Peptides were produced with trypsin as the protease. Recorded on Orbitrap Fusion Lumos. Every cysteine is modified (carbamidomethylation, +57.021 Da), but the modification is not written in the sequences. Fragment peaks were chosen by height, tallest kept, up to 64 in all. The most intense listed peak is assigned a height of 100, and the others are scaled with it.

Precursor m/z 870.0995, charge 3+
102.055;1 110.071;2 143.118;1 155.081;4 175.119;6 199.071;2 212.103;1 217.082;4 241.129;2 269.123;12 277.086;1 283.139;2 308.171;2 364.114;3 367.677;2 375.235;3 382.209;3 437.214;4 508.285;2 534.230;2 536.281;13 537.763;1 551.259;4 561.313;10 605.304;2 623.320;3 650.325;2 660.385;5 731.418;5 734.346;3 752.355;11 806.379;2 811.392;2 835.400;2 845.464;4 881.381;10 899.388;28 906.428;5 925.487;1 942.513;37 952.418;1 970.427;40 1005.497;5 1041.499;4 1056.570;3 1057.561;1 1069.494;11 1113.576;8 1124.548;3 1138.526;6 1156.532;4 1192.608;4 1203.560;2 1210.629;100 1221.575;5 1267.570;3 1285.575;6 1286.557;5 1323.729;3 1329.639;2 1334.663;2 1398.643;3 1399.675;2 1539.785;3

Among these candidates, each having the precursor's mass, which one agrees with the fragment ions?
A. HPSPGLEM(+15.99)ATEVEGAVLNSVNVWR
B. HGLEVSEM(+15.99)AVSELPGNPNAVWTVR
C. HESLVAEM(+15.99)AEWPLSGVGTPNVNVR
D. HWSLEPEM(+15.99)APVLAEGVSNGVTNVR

The answer is HGLEVSEM(+15.99)AVSELPGNPNAVWTVR, option B. The number of matched b and y ions is 3 for A, 21 for B, 1 for C and 1 for D.

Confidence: 99%
What each peak is:
102.055	imm E
110.071	imm H
155.081	internal-PG
175.119	y1
199.071	internal-SE-H2O
212.103	internal-NP
217.082	internal-SE
269.123	internal-PGN
277.086	internal-EM(+15.99)
283.139	internal-PNA
308.171	b3
364.114	internal-SEM(+15.99)
367.677	b7-H2O²⁺
375.235	y3
382.209	internal-LPGN
437.214	b4
508.285	a5
536.281	b5
551.259	internal-PGNPNA
561.313	y4
605.304	b6-H2O
623.320	b6
660.385	y5
731.418	y6
734.346	b7-H2O
752.355	b7
845.464	y7
881.381	b8-H2O
899.388	b8
906.428	b9-CH4SO
925.487	y8-NH3
942.513	y8
952.418	b9-H2O
970.427	b9
1005.497	b10-CH4SO
1041.499	a10
1069.494	b10
1113.576	y10
1138.526	b11-H2O
1156.532	b11
1192.608	y11-H2O
1210.629	y11
1221.575	b12-CH4SO
1267.570	b12-H2O
1285.575	b12
1334.663	b13-CH4SO
1398.643	b13
1539.785	y14